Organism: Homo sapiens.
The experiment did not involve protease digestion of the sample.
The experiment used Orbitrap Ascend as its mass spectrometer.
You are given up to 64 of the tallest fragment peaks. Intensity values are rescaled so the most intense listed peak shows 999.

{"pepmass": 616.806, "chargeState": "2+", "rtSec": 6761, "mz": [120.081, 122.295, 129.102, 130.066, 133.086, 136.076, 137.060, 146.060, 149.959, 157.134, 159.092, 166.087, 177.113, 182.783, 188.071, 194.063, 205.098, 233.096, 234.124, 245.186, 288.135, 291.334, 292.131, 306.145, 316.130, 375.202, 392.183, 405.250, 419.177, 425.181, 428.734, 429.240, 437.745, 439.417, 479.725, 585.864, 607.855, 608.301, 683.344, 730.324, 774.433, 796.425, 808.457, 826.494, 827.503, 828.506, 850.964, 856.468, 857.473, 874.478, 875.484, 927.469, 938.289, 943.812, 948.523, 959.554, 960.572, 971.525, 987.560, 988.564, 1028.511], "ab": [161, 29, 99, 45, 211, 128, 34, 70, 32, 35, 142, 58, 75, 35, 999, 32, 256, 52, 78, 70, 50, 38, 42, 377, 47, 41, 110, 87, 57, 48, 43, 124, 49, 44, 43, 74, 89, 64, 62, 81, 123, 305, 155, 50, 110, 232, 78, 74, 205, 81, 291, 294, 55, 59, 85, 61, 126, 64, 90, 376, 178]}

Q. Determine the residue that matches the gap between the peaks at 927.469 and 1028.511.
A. The observed gap, 101.042, agrees with the residue mass of threonine (T), 101.048.

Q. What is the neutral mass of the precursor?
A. Using (m/z − 1.00728) × 2, the mass is 1231.597 Da.

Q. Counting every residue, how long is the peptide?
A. Peptide length = 9 residues.

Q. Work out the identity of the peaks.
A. imm Y 136.08, imm W 159.09, y1+ 205.10, y2-H2O+ 288.14, y2+ 306.15, YID internal 392.18, b3+ 405.25, y3-H2O+ 419.18, p-NH3++ 608.30, b5+ 683.34, b6+ 796.43, b7+ 927.47, b8+ 1028.51

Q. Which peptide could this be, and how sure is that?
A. KYIDYLMTW, probability 99%